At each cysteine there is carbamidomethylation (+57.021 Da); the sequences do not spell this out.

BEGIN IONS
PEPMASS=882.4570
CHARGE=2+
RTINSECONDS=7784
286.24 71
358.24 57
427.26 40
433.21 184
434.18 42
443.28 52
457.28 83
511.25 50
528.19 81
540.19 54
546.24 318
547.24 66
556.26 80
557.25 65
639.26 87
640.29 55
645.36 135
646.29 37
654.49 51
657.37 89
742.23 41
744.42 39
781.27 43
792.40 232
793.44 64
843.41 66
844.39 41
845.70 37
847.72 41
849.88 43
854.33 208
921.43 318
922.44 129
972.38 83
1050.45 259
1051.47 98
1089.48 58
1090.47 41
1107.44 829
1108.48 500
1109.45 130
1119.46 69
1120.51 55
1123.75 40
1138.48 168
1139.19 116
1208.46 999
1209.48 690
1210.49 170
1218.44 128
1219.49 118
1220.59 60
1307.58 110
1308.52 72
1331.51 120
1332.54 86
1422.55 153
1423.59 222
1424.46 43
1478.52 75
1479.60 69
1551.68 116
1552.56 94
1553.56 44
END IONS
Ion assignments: 286.24 -> y2, 433.21 -> y3, 546.24 -> y4, 645.36 -> y5, 792.40 -> y6, 921.43 -> y7, 1050.45 -> y8, 1107.44 -> y9, 1208.46 -> y10, 1307.58 -> y11, 654.49 -> y11^2+, 1422.55 -> y12, 1551.68 -> y13, 457.28 -> b4, 556.26 -> b5, 657.37 -> b6, 843.41 -> b8, 972.38 -> b9, 1119.46 -> b10, 1218.44 -> b11, 1331.51 -> b12, 1478.52 -> b13, 1089.48 -> y9-H2O, 639.26 -> b6-H2O, 528.19 -> a5 or y4-H2O, 434.18 -> y3 13C, 547.24 -> y4 13C, 646.29 -> y5 13C, 793.44 -> y6 13C, 844.39 -> b8 13C, 922.44 -> y7 13C, 1051.47 -> y8 13C, 1108.48 -> y9 13C, 1120.51 -> b10 13C, 1209.48 -> y10 13C, 1219.49 -> b11 13C, 1308.52 -> y11 13C, 1332.54 -> b12 13C, 1479.60 -> b13 13C, 1552.56 -> y13 13C
Possible peptides:
1) VLEDVTGEEFVLFMK[Label:13C(6)15N(2)], probability 99%
Elemental formula: C75[13C]6H126N14[15N]2O25S
Monoisotopic mass: 1762.8943 Da
Mass error: +2.9 ppm
Backbone bonds with an ion: 12 of 14
Protein match: Apoptosis inhibitor 5 (API5, Q9BZZ5)
Location: 182-196
Measured neutral mass: 1762.899 Da

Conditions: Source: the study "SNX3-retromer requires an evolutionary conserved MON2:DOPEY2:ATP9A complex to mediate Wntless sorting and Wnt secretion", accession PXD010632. The sample under study is from Homo sapiens. The study identifies interaction partners of the retromer-associated sorting nexin SNX3 in human cells to understand how SNX3-retromer sorts the Wnt chaperone Wntless. GFP, GFP-SNX3 and GFP-SNX12 expressing RPE-1 cells were SILAC-labelled, immunoisolated with GFP traps, pooled and analysed together in one multiplexed LC-MS/MS dataset. Sample conditions: strain: RPE-1; material: cell lysate; extract: GFP nanotrap immunoprecipitation; silac channels: GFP (light), GFP-SNX3 (medium), GFP-SNX12 (heavy). Digestion of the proteins employed trypsin. How were the spectra acquired? On LTQ Orbitrap Velos, using CID. Fragment m/z values are accurate only to about 0.5.